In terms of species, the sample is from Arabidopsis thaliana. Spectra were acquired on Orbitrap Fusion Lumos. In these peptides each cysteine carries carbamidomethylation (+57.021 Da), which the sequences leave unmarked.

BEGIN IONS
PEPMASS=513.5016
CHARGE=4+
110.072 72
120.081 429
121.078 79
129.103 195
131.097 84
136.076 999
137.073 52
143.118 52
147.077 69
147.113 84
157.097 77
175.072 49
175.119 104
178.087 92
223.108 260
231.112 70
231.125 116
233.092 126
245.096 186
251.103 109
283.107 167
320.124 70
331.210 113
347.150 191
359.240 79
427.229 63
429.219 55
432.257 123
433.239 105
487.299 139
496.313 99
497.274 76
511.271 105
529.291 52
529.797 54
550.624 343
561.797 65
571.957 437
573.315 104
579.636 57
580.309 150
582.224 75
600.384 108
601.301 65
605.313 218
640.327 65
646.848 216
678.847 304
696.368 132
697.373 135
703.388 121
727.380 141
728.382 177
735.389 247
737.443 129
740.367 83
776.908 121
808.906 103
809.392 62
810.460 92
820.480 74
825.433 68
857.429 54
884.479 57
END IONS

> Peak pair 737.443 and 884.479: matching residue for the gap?
Delta = 147.036; match: methionine (M) with oxidation (residue mass 147.035).

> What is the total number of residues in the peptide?
Residues: 17.

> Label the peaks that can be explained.
175.119 (y(1)+ +R), 359.240 (y(3)+ +AL), 487.299 (y(4)+ +Q), 600.384 (y(5)+ +L), 737.443 (y(6)+ +H), 884.479 (y(7)+ +M[Oxidation]), 511.271 (y(8)++ +H), 561.797 (y(9)++ +T), 605.313 (y(10)++ +S), 678.847 (y(11)++ +F), 735.389 (y(12)++ +I), 808.906 (y(13)++ +M[Oxidation]), 857.429 (y(14)++ +P), 571.957 (y(14)+++), 429.219 (y(14)++++), 251.103 (b(2)+ +YS), 582.224 (b(5)+ +SPM[Oxidation]), 820.480 (y(7)-CH4SO+), 529.797 (y(9)-CH4SO++), 573.315 (y(10)-CH4SO++), 646.848 (y(11)-CH4SO++), 703.388 (y(12)-CH4SO++), 776.908 (y(13)-CH4SO++), 825.433 (y(14)-CH4SO++), 233.092 (b(2)-H2O+), 320.124 (b(3)-H2O+), 223.108 (a(2)+), 147.077 (SS-CO internal), 175.072 (SS internal), 245.096 (PM[Oxidation] internal), 110.072 (immonium H), 120.081 (immonium F), 136.076 (immonium Y)

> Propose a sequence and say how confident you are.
{"YSSPM[Oxidation]IFSTHM[Oxidation]HLQALR": "very high, 99%"}